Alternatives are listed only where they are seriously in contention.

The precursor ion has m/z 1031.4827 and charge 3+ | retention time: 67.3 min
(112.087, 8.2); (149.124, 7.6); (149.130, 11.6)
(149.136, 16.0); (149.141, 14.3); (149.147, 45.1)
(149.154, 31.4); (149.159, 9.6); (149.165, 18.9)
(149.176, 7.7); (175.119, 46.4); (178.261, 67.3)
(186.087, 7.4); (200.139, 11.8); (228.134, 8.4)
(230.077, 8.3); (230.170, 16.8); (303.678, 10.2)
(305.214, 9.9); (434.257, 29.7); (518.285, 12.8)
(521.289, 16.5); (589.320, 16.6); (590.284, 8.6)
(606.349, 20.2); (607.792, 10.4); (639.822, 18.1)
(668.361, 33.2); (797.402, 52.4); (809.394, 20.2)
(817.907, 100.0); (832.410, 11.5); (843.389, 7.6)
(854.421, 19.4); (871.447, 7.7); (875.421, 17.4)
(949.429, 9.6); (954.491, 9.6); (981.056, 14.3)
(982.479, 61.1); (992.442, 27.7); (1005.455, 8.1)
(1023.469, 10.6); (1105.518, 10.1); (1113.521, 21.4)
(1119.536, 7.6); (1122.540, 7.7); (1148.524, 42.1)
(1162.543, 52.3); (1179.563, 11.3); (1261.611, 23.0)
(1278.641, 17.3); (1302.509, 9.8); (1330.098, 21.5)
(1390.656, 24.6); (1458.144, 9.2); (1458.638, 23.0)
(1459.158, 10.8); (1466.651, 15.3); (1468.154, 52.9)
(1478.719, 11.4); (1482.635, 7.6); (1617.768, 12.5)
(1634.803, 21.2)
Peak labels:
112.087  imm R-NH3
175.119  y1
186.087  internal-GQ
200.139  internal-NI-CO
228.134  internal-NI
230.077  internal-DN
303.678  y5^2
305.214  intact tag
434.257  b1
518.285  y4-NH3
521.289  b2
589.320  y5-NH3
590.284  y10^2
606.349  y5
639.822  y11^2
668.361  b3
797.402  b4
809.394  y14-NH3^2
817.907  y14^2
832.410  y7-NH3
854.421  b5
875.421  y15^2
954.491  a6
982.479  b6
992.442  y8-NH3
1105.518  y9-NH3
1113.521  b7
1122.540  y9
1148.524  y20^2
1162.543  y10-NH3
1179.563  y10
1261.611  y11-NH3
1278.641  y11
1330.098  y23^2
1390.656  y12-NH3
1458.638  b10
1617.768  y14-NH3
1634.803  y14
First choice: (tmtpro)-ESFEGQMTEDNIEVGIC(cam)NEAGFRR - near certain, 99%
Calculated monoisotopic mass: 3091.4300 Da
Matched intensity: 67%
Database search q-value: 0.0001
Protein: Proteasome subunit alpha type-2 (Psma2, P49722)
Location: 197-220
Protein's organism: Mus musculus
Measured neutral mass: 3091.426 Da

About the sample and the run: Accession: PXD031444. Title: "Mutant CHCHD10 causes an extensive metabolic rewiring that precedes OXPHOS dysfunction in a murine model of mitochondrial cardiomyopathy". The sample was taken from Mus musculus. Sample details: material: heart. Protein cleavage by trypsin. Instrument and fragmentation method: Orbitrap Fusion Lumos, HCD.